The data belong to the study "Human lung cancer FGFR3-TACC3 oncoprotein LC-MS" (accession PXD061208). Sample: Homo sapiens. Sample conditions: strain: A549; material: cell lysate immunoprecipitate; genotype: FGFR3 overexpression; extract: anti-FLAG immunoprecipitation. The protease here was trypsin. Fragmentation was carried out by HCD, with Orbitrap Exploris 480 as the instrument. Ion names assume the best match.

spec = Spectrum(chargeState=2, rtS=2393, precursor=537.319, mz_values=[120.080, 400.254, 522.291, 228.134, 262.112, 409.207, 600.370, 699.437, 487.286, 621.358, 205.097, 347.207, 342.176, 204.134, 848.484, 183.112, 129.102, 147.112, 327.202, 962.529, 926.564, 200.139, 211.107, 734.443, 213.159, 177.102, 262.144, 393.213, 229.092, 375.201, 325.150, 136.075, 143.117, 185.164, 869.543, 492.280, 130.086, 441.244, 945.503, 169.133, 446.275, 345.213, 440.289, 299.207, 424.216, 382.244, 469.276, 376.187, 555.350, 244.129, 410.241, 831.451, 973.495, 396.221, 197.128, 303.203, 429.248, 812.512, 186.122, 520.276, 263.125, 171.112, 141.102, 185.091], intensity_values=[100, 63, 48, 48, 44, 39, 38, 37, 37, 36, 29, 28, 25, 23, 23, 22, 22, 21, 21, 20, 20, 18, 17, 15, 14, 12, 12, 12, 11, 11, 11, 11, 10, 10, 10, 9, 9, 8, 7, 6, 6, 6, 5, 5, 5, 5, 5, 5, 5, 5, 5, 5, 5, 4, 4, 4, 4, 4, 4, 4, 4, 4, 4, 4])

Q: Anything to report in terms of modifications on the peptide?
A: No reportable modification.

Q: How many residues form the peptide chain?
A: Residue count: 11.

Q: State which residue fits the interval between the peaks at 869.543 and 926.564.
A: Peak-to-peak difference 57.021; matches glycine (G), residue mass 57.021.

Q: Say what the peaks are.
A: [(120.080, "F immonium"), (129.102, "y1-H2O"), (130.086, "y1-NH3"), (147.112, "y1"), (177.102, "a2"), (186.122, "y2-H2O"), (204.134, "y2"), (205.097, "b2"), (303.203, "y3"), (327.202, "GGLV internal"), (347.207, "a4"), (375.201, "b4"), (382.244, "y4-H2O"), (400.254, "y4"), (469.276, "y5-H2O"), (487.286, "y5"), (600.370, "y6"), (699.437, "y7"), (869.543, "y9"), (926.564, "y10")]

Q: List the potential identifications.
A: FGGLVLSPVGK (confidence 99%)
Another precursor seems to contribute: LNNLVLFDK (2+, m/z 538.31): b2 228.134, b3 342.176, y3 409.207, y4 522.291, y5 621.358, y6 734.443, y7 848.484, y8 962.529